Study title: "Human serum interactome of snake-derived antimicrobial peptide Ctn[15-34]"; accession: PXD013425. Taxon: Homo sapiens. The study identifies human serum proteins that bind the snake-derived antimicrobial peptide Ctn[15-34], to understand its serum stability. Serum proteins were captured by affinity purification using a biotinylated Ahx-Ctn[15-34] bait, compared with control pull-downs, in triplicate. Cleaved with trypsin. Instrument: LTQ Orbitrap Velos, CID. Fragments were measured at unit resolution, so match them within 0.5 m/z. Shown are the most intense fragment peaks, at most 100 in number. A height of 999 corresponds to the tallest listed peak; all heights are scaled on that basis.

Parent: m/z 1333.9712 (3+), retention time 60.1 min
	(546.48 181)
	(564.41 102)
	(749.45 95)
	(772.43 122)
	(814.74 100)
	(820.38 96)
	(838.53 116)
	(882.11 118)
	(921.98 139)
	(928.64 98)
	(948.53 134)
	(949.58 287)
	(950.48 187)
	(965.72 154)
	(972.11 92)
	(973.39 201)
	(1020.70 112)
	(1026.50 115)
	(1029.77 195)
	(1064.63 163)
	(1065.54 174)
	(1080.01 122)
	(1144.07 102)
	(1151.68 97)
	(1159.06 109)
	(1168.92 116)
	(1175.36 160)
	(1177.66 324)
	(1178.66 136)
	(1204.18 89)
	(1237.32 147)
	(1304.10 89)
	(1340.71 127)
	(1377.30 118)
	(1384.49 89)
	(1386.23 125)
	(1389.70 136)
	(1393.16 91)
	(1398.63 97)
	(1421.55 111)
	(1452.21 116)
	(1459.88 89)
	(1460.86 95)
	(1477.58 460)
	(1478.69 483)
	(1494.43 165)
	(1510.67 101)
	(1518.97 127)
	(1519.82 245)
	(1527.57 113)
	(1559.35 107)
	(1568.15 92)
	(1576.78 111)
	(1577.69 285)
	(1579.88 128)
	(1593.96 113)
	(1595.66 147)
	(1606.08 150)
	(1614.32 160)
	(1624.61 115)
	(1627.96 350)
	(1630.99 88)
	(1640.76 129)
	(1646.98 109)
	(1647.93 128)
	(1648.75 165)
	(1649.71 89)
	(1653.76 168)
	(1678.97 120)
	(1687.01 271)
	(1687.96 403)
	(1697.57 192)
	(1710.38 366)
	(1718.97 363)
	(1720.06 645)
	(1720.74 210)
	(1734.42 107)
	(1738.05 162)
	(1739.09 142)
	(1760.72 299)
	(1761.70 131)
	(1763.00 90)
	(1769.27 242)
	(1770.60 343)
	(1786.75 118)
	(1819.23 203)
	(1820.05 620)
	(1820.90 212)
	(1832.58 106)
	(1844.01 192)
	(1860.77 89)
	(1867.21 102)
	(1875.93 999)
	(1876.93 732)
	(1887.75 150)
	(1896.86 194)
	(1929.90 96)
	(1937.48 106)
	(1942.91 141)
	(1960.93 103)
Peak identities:
- y6, 820.38
- y9, 1177.66
- y10, 1340.71
- y11, 1477.58
- y12, 1576.78
- y14, 1760.72
- y16, 1960.93
- y17(2+), 1029.77
- y18(2+), 1080.01
- y22(2+), 1304.10
- y30(2+), 1718.97
- y31(2+), 1769.27
- y32(2+), 1819.23
- b5, 564.41
- b11, 1151.68
- b15, 1653.76
- b18(2+), 972.11
- b19(2+) or y17-H2O(2+), 1020.70
- b18 or y16-H2O, 1942.91
- y9 isotope, 1178.66
- y11 isotope, 1478.69
- y14 isotope, 1761.70
Putative peptide: HLIVTPSGC[Carbamidomethyl]GEQNM[Oxidation]IGMTPTVIAVHYLDETEQWEK
Estimated confidence: more likely than not, 75%
Alternative assignments: HLIVTPSGC[Carbamidomethyl]GEQNMIGM[Oxidation]TPTVIAVHYLDETEQWEK [less likely, 25%]
The fragments leave the site open.
Organism: Homo sapiens
Neutral mass: 3998.892 Da